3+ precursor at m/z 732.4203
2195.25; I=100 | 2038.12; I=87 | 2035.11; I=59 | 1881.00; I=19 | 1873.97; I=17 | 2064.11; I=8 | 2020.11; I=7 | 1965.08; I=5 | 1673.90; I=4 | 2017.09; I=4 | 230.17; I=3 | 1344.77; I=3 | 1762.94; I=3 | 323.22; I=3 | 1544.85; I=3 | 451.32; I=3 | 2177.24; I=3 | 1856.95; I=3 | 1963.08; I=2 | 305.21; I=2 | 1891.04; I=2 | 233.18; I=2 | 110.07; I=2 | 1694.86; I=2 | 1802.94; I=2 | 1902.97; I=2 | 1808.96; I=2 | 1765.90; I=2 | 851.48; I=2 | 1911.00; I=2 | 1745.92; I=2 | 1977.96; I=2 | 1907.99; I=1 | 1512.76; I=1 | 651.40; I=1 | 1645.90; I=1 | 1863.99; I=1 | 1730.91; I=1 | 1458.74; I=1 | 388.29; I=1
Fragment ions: 451.32 is y1 +K(+304.21), 651.40 is y3 +EA, 851.48 is y5 +AE, 1458.74 is y10, 1344.77 is b6, 1544.85 is b8 +AE, 1673.90 is b9 +E, 1645.90 is a9, 2195.25 is parent, 305.21 is intact tag
Top hit: (+304.21)-K(+304.21)QQSLEAEEAK(+304.21) with a sodium ion in place of a proton (+21.982 Da) (unlocalised), tentative, 40%
Observed mass: 2194.239 Da

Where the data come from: The sample under study is from Rattus norvegicus. Sample details: material: hippocampus; time: aged (70 weeks old at start); tmt mix: ethanol gavage and water gavage rats; fraction: 2. The proteins underwent trypsin digestion. Instrument: Q Exactive HF.